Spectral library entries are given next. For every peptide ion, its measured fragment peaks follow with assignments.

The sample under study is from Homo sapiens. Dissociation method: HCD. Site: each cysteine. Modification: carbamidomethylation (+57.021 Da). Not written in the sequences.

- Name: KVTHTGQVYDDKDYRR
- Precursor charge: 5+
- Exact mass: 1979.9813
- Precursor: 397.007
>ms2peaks
- 110.072	62 [imm. H]
- 127.088	105
- 129.103	239
- 136.077	543 [imm. Y]
- 155.083	70
- 166.088	73
- 175.120	168 [y1]
- 237.992	54
- 247.647	1000 [y3^2]
- 265.120	75
- 281.982	105
- 284.818	137 [y6^3]
- 295.014	112
- 305.161	55 [y4^2]
- 305.994	283
- 354.199	56
- 359.153	60
- 368.196	237 [b7-NH3^2]
- 369.207	289 [y5^2]
- 376.709	147 [b7^2]
- 403.733	60
- 412.246	83
- 417.729	62 [b8-NH3^2]
- 426.243	58 [b8^2]
- 426.723	207 [y6^2]
- 475.234	67 [y7-H2O^2]
- 475.726	73 [y7-NH3^2]
- 484.237	438 [y7^2]
- 491.299	123
- 509.313	96
- 526.258	65
- 565.769	256 [y8^2]
- 569.776	154
- 593.358	80
- 615.300	63 [y9^2]
- 624.313	53
- 695.415	64
- 713.371	58
- 735.384	67 [b7-NH3]
- 752.413	59 [b7]
//
Conf.: almost certain, 99%

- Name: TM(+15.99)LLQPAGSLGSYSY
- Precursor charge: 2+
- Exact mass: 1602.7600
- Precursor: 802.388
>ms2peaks
- 120.081	113
- 136.075	520 [imm. Y]
- 147.112	58
- 182.080	225 [y1]
- 214.052	88
- 223.107	147
- 226.118	54 [internal-QP]
- 249.089	358 [b2]
- 251.102	110 [y2-H2O]
- 269.112	424 [y2]
- 274.090	55
- 362.172	521 [b3]
- 395.155	54 [internal-GSYS]
- 432.175	86 [y3]
- 447.261	116 [a4]
- 475.257	352 [b4]
- 490.230	72
- 492.282	59
- 543.285	59
- 552.276	75
- 575.320	66 [a5]
- 576.226	60 [y5]
- 585.301	102 [b5-H2O]
- 603.314	693 [b5]
- 689.307	89 [y6]
- 701.823	89
- 715.337	68
- 732.400	74
- 771.401	160 [b7]
- 820.380	95
- 833.364	98 [y8]
- 897.446	53 [b9-H2O]
- 915.455	95 [b9]
- 983.444	69 [y10-H2O]
- 1001.454	1000 [y10]
- 1028.544	86 [b10]
- 1129.511	102 [y11]
- 1154.588	133 [b12-H2O]
- 1172.588	84 [b12]
- 1335.655	112 [b13]
//
Conf.: almost certain, 99%

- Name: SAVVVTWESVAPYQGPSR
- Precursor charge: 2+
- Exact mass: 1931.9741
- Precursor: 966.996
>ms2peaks
- 110.071	35
- 120.080	153
- 126.055	67
- 129.102	35
- 130.086	36
- 136.075	75 [imm. Y]
- 138.054	84
- 159.091	41 [imm. W]
- 204.086	108
- 258.143	194 [b3]
- 329.217	40 [a4]
- 357.212	197 [b4]
- 389.181	69 [internal-PYQ]
- 416.222	82 [y4]
- 456.280	84 [b5]
- 520.275	195
- 539.316	70 [b6-H2O]
- 544.280	43 [y5]
- 557.326	72 [b6]
- 725.394	72 [b7-H2O]
- 804.397	1000 [y7]
- 835.393	42
- 852.363	36
- 872.443	82 [b8]
- 875.434	662 [y8]
- 913.218	66
- 927.452	101
- 941.469	72 [b9-H2O]
- 949.456	34
- 959.476	63 [b9]
- 974.500	132 [y9]
- 1022.524	37
- 1040.536	142 [b10-H2O]
- 1061.533	278 [y10]
- 1111.567	88 [b11-H2O]
- 1129.587	204 [b11]
- 1190.576	206 [y11]
- 1376.655	150 [y12]
- 1477.702	172 [y13]
- 1576.754	41 [y14]
//
Conf.: almost certain, 99%

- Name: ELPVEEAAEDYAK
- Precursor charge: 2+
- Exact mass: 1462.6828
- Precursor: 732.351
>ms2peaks
- 110.072	236
- 120.081	415
- 129.102	462 [y1-H2O]
- 130.087	116 [y1-NH3]
- 136.076	353 [imm. Y]
- 147.113	282 [y1]
- 159.092	102
- 169.133	1000 [internal-PV-CO]
- 175.119	180
- 187.144	254
- 197.128	772 [internal-PV]
- 215.139	758 [a2]
- 243.132	178 [b2]
- 301.188	155
- 322.176	99 [b3-H2O]
- 326.171	361 [internal-PVE]
- 381.214	155 [y3]
- 433.256	105
- 455.216	159 [internal-PVEE]
- 464.191	110
- 496.241	180 [y4]
- 577.276	123
- 611.284	653 [y11^2]
- 625.285	147 [y5]
- 626.808	217
- 650.318	102
- 696.320	256 [y6]
- 722.416	104
- 723.395	111
- 723.841	267 [prec-NH3^2]
- 767.355	364 [y7]
- 841.360	152
- 888.418	139
- 896.396	347 [y8]
- 1001.503	101
- 1007.427	155 [y9-H2O]
- 1025.443	990 [y9]
- 1120.517	138
- 1124.503	298 [y10]
- 1221.566	412 [y11]
//
Conf.: almost certain, 99%